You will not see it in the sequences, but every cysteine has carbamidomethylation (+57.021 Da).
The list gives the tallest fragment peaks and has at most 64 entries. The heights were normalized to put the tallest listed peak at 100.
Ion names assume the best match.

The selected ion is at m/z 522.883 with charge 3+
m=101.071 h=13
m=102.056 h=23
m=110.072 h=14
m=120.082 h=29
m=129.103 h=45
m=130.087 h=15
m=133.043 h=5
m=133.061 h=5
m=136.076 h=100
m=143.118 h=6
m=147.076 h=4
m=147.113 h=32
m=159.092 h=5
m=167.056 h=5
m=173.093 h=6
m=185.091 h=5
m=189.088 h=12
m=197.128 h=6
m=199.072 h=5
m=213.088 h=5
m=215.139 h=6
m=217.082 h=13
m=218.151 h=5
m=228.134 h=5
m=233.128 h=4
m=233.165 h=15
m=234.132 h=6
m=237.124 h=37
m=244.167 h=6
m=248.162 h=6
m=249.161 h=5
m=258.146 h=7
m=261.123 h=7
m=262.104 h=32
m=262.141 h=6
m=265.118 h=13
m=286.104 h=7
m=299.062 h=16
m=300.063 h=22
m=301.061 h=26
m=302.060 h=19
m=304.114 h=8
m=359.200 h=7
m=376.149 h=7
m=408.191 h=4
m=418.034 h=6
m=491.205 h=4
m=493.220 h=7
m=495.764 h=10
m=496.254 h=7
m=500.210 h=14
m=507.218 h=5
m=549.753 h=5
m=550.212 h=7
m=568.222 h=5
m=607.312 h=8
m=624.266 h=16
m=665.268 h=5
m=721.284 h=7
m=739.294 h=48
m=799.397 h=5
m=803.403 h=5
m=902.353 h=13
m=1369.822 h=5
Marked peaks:
  147.113 y1 +K
  248.162 y2 +T
  408.191 y3 +C
  624.266 y5 +TD
  739.294 y6 +D
  902.353 y7 +Y
  500.210 y8^2 +P
  265.118 b2 +TY
  568.222 b5 +SES
  665.268 b6 +P
  129.103 y1-H2O
  130.087 y1-NH3
  721.284 y6-H2O
  491.205 y8-H2O^2
  550.212 b5-H2O
  237.124 a2
  185.091 int SP
  189.088 int SE-CO
  199.072 int SE-H2O
  217.082 int SE
  233.128 int PY-CO
  261.123 int PY
  286.104 int SES-H2O
  304.114 int SES
  376.149 int PYD
  102.056 imm E
  133.043 imm C(cam)
  136.076 imm Y
Proposed peptide: TYSESPYDTDCTK - 99%
Modifications: only the fixed ones; Calculated mass: 1565.6192 Da; Matched intensity: 58%; Cleavages seen: 8 of 12; Protein: Coiled-coil domain-containing protein 186 (CCDC186, Q7Z3E2); Protein positions: 135-147; Protein's organism: Homo sapiens; Stretches of unproven order: T1-Y2, S3-S5, T9-D10

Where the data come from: Sample from Homo sapiens. The sample was digested using trypsin. Fragment ions were generated by HCD.